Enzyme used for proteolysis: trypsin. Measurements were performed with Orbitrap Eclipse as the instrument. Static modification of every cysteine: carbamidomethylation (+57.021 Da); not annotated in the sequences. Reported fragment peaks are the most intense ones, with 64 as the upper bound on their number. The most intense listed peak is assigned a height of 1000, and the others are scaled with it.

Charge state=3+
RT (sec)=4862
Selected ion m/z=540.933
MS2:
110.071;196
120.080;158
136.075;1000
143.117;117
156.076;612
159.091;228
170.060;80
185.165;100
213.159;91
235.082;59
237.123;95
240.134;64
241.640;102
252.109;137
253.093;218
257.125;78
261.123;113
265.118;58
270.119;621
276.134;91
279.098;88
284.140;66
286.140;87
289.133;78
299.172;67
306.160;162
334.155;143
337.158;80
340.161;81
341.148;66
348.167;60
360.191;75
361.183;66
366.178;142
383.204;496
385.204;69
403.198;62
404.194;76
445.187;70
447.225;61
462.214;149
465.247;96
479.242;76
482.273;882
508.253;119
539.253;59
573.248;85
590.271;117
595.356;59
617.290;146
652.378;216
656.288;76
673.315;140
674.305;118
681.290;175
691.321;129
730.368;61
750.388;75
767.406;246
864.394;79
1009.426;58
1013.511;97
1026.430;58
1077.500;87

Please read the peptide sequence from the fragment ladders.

The precursor at m/z 540.933, charge 3+, has a neutral mass of 1619.777 Da.

y series, C-terminal residue first, counted from water plus a proton (19.018):
y1 156.076: +137.058 = H
y2 270.119: +114.043 = N
y3 383.204: +113.085 = L/I
y4 482.273: +99.069 = V
y5 595.356: +113.083 = L/I
y6 652.378: +57.022 = G
y7 767.406: +115.028 = D
The last y ion falls 853.38 short of MH+, which corresponds to an unresolved gap

b series, reading in from the N-terminus, initial value a proton (1.007):
b2 334.155: +333.148 = possibly F + W (order not shown)
b3 462.214: +128.059 = Q
b4 590.271: +128.057 = Q
b5 691.321: +101.050 = T
b ion 1026.430: +335.109 = an unresolved gap

From b 691.321, y 767.406 and the neutral mass: 163.06 = Y

These singly charged ions give only part of the sequence: {333.148}QQTYDGLVLNH. L = Leu or Ile.

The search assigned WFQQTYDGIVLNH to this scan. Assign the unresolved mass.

The gap of 333.148 is WF, calculated 333.148.
Whole peptide: calculated 1619.773 Da, measured 1619.777.

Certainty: near certain
Fragment annotation:
y1 156.076
y2 270.119
y3 383.204
y4 482.273
y4(2+) 241.640
y5 595.356
y6 652.378
y7 767.406
b2 334.155
b3 462.214
b4 590.271
b5 691.321
b8 1026.430
y2-H2O 252.109
y2-NH3 253.093
y3-NH3 366.178
y4-NH3 465.247
y9-H2O 1013.511
b3-NH3 445.187
b4-NH3 573.248
b5-H2O 673.315
a2 306.160
internal IV-CO 185.165
internal IV 213.159
internal TY-CO 237.123
internal QQ 257.125
internal TY 265.118
internal FQ 276.134
internal YD 279.098
internal DGI 286.140
internal FQQ 404.194
imm(H) 110.071
imm(F) 120.080
imm(Y) 136.075
imm(W) 159.091